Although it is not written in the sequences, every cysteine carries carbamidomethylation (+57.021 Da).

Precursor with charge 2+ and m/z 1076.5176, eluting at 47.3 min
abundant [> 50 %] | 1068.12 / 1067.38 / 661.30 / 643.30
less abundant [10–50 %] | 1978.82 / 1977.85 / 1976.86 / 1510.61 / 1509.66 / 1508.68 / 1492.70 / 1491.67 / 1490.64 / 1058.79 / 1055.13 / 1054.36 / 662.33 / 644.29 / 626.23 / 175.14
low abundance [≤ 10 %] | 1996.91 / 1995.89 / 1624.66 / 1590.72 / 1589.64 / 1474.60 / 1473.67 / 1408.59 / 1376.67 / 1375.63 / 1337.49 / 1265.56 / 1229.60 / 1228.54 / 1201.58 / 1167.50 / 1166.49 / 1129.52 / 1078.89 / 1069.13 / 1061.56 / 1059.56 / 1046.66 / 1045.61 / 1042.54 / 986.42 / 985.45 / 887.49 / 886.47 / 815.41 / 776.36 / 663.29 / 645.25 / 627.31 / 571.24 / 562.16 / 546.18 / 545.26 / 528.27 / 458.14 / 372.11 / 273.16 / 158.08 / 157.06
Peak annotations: no assignments
Top hit: unassigned

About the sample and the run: Organism(s): Homo sapiens. Experimental condition: material: skeletal muscle biopsy; clinical group: healthy (no neuromuscular disorder); extract: whole tissue protein lysate, tryptic digest. Digestion: trypsin. Fragmentation by HCD; spectra measured on Orbitrap Fusion Lumos. Fragment masses are of low resolution, good to about 0.5 m/z.